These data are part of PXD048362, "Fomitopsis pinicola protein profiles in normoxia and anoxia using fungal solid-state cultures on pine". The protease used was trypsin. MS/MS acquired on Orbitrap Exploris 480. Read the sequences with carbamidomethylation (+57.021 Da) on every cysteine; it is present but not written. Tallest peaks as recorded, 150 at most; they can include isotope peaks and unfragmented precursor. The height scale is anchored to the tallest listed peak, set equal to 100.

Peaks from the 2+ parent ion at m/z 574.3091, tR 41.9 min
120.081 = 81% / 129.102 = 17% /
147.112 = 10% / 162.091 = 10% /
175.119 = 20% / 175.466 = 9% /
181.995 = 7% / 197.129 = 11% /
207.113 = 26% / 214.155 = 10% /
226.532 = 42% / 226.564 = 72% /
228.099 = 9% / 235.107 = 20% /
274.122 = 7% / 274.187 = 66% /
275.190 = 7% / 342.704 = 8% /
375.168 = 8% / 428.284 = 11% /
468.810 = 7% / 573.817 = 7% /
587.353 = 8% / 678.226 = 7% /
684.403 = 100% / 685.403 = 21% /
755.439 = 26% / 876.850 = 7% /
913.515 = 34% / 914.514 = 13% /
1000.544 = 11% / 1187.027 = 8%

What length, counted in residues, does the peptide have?
Length: 11 residues.

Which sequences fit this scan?
FSGTAPVVDVR
Confidence: firm
Competing matches: none

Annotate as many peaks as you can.
120.08 immonium F | 175.12 y(1) | 197.13 int(PV) | 207.11 a(2) | 235.11 b(2) | 274.19 y(2) | 275.19 y(2) M+1 | 342.70 y(6)++ | 375.17 b(4)-H2O | 587.35 y(5) | 684.40 y(6) | 685.40 y(6) M+1 | 755.44 y(7) | 913.52 y(9) | 914.51 y(9) M+1 | 1000.54 y(10)

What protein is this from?
Glycoside hydrolase family 92 protein (FOMPIDRAFT_161389, S8E8T9, Fomitopsis schrenkii), residues 285 to 295.

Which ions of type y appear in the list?
y1, y2, y5, y6, y7, y9 and y10.

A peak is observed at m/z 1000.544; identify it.
The annotation at m/z 1000.544 is y(10), which stands for the last 10 residues (SGTAPVVDVR), charge 1+.